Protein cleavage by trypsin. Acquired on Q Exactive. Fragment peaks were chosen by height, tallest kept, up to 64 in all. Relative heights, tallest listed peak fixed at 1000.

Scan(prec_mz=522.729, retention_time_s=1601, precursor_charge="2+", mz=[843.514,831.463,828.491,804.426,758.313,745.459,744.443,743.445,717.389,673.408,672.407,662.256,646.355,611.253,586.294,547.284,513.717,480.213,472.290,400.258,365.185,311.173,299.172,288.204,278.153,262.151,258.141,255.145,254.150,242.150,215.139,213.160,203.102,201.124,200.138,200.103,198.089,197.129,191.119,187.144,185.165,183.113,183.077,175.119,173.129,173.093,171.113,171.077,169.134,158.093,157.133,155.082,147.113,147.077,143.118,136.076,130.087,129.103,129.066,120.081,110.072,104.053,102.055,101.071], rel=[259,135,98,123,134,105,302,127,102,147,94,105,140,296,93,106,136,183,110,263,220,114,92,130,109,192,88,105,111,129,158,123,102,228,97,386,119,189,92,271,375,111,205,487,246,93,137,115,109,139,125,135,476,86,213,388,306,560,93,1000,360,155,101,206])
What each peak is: y1 +K (147.113), y2 +M (278.153), y3 +S (365.185), y4 +D (480.213), y5 +M (611.253), y1-H2O (129.103), y1-NH3 (130.087), b2-H2O (198.089), b6-H2O (662.256), a1 (101.071), immonium M (104.053), immonium F (120.081)
ID: QSAFMDSMK
Posterior probability: 0.98
Alternative assignments: n/a
Mods: none
Molecular formula: C43H69N11O15S2
Calculated monoisotopic mass: 1043.4416 Da
Intensity explained: 30%
Measured neutral mass: 1043.443 Da
Residues the ladder does not order: Q1-F4
Likely co-fragmented peptide: GALSAVVADSR [z=2] - b2 (129.066), y1 (175.119), b3 (242.150), y2 (262.151), y5 (547.284), y6 (646.355), y7 (717.389), y8 (804.426)